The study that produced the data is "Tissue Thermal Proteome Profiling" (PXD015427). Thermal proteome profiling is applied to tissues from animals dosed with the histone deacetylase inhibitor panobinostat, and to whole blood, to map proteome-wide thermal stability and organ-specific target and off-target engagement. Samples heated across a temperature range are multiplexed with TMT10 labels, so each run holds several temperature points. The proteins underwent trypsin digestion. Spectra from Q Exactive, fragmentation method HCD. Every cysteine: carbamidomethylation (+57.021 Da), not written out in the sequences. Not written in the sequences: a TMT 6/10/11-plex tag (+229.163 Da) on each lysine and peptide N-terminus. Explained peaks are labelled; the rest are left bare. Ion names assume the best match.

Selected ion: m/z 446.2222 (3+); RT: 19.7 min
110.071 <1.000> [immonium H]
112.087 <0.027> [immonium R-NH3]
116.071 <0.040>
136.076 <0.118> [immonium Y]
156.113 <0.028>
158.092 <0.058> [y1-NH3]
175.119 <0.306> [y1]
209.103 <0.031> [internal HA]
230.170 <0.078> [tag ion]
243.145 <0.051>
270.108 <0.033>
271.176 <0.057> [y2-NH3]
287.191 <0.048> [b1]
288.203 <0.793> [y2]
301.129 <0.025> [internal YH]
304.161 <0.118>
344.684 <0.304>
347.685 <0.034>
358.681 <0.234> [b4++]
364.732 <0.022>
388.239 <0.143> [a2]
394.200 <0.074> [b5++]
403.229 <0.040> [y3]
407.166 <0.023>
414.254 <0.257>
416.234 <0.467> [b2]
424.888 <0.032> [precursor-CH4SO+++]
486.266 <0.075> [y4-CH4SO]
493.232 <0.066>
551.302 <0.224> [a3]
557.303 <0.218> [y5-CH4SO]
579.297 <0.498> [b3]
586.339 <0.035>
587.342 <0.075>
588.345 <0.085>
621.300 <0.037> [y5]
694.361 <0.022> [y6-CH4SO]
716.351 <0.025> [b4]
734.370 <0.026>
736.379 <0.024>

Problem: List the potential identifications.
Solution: GEYHAM[Oxidation]DIR
Posterior probability: 0.99